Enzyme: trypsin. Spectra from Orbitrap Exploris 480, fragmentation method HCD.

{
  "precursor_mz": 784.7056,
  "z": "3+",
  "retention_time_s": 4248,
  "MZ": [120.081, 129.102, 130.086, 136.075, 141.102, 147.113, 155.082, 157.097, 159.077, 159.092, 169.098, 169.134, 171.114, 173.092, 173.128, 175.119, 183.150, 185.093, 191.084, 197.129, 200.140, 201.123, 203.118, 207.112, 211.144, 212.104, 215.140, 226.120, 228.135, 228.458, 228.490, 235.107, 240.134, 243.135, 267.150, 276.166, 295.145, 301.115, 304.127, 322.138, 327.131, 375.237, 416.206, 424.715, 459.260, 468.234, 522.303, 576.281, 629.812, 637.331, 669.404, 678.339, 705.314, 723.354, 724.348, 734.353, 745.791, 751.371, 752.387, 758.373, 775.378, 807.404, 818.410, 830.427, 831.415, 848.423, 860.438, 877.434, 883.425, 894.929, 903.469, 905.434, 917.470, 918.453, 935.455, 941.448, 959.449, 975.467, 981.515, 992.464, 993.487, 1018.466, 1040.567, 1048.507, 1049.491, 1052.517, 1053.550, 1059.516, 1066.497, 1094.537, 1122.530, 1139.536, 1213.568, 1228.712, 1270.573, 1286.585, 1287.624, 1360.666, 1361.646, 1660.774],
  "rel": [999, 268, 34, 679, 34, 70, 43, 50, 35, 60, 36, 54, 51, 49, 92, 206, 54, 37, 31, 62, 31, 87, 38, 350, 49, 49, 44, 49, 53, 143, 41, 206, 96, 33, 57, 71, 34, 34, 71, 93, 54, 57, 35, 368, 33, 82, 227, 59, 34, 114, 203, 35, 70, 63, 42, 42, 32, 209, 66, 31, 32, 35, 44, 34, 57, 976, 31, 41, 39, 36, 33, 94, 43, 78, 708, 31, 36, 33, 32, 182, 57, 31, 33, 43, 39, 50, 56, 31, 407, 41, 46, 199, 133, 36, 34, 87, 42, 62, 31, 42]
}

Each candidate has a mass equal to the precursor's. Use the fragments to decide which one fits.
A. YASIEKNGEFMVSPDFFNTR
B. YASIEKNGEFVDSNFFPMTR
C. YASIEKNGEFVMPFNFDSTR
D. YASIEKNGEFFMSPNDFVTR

D fits best. Totals of matched b and y ions: 12 for A, 11 for B, 11 for C and 20 for D.

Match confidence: 0.99
Marked peaks: 120.081 -> F immonium | 136.075 -> Y immonium | 157.097 -> SP-CO internal | 159.077 -> AS internal | 173.128 -> SI-CO internal | 175.119 -> y1 | 185.093 -> SP internal | 201.123 -> SI internal | 207.112 -> a2 | 212.104 -> PN internal | 215.140 -> IE-CO internal | 235.107 -> b2 | 243.135 -> IE internal | 267.150 -> FF-CO internal | 276.166 -> y2 | 295.145 -> FF internal | 301.115 -> NGE internal | 304.127 -> b3-H2O | 322.138 -> b3 | 327.131 -> PND internal | 375.237 -> y3 | 416.206 -> y7-NH3++ | 424.715 -> y7++ | 468.234 -> y8++ | 522.303 -> y4 | 637.331 -> y5 | 734.353 -> y6-NH3 | 751.371 -> y6 | 830.427 -> y7-H2O | 848.423 -> y7 | 894.929 -> y15++ | 935.455 -> y8 | 959.449 -> y16++ | 992.464 -> b9 | 1059.516 -> y18++ | 1066.497 -> y9 | 1139.536 -> b10 | 1213.568 -> y10 | 1286.585 -> b11